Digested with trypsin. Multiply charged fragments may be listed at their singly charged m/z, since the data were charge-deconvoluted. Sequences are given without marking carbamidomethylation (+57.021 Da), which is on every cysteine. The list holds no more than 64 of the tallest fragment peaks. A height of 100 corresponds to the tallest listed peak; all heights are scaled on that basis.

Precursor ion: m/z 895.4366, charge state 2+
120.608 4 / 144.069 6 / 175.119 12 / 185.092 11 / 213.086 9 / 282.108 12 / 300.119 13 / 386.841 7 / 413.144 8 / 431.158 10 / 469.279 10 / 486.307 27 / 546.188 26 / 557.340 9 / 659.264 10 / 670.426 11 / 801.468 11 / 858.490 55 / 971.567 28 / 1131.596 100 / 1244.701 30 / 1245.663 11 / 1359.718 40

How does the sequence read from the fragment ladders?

A neutral mass of 1788.859 Da follows from the precursor at m/z 895.4366 with charge 2+.

y series, C-terminal residue first, counted from water plus a proton (19.018):
y1 175.119: +156.101 = R
y? 486.307: +311.188 = residues left unassigned
y? 557.340: +71.033 = A
y? 670.426: +113.086 = L/I
y? 801.468: +131.042 = M
y? 858.490: +57.022 = G
y? 971.567: +113.077 = L/I
y? 1131.596: +160.029 = C(+57.02)
y? 1359.718: +228.122 = tentatively D + L/I, or E + V, order unknown
From the last y ion up to MH+: 430.15 = residues left unassigned

Start at 1.007 (a proton) and follow the b series from the N-terminus:
b2 213.086: +212.079 = tentatively D + P, order unknown
b3 300.119: +87.033 = S
b4 431.158: +131.039 = M
b5 546.188: +115.030 = D
b6 659.264: +113.076 = L/I

That gives {212.079}SMDLCLGMLA{311.188}R; these steps do not settle the rest. Read L as L or I.

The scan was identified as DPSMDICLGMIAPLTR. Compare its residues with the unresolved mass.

- DP: calculated 212.080, observed 212.079
- PLT: calculated 311.185, observed 311.188
Total: 1788.857 Da calculated, 1788.859 Da from the precursor.

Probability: 0.99
Ion assignments:
y1+: 175.12
a2+: 185.09
b2+: 213.09
b3-H2O+: 282.11
b3+: 300.12
b4-H2O+: 413.14
b4+: 431.16
y4-NH3+: 469.28
y4+: 486.31
b5+: 546.19
y5+: 557.34
b6+: 659.26
y6+: 670.43
y7+: 801.47
y8+: 858.49
y9+: 971.57
y10+: 1131.60
y11+: 1244.70
y12+: 1359.72